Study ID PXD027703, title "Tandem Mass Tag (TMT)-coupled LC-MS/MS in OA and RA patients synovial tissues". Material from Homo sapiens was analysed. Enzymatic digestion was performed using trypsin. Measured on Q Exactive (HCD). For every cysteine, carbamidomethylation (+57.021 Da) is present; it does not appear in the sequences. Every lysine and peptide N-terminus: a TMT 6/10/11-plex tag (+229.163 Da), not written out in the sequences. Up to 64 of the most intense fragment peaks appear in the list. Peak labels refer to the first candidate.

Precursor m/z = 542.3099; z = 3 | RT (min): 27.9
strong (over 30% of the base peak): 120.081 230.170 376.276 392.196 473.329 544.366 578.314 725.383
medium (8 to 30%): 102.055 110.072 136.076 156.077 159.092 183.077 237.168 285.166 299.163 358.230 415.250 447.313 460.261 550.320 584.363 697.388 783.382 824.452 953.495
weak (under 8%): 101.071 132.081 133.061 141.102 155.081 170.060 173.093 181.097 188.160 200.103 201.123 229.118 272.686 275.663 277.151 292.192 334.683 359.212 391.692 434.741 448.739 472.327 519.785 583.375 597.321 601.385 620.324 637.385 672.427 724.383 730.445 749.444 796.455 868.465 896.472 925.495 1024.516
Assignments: 376.276 = y(1) +K, 473.329 = y(2) +P, 237.168 = y(2)(2+), 601.385 = y(3) +Q, 672.427 = y(4) +A, 358.230 = b(1) +Q, 415.250 = b(2) +G, 578.314 = b(3) +Y, 725.383 = b(4) +F, 824.452 = b(5) +V, 953.495 = b(6) +E, 583.375 = y(3)-18, 584.363 = y(3)-17, 597.321 = y(8)-17(2+), 550.320 = a(3), 697.388 = a(4), 796.455 = a(5), 925.495 = a(6), 200.103 = internal AQ, 201.123 = internal VE-28, 229.118 = internal VE, 101.071 = Imm-Q, 102.055 = Imm-E, 120.081 = Imm-F, 136.076 = Imm-Y, 230.170 = intact tag
Suggested sequence: QGYFVEAQPK
Conf.: 99%
Modifications: only the fixed ones
Formula: C70[13C]8H119N15[15N]2O20
Calculated mass: 1623.9026 Da
Precursor error: +3.2 ppm
Explained intensity: 60%
Bonds covered: 9 of 9
Source protein: Serum amyloid P-component (APCS, P02743)
Position in protein: 140-149
Observed mass: 1623.908 Da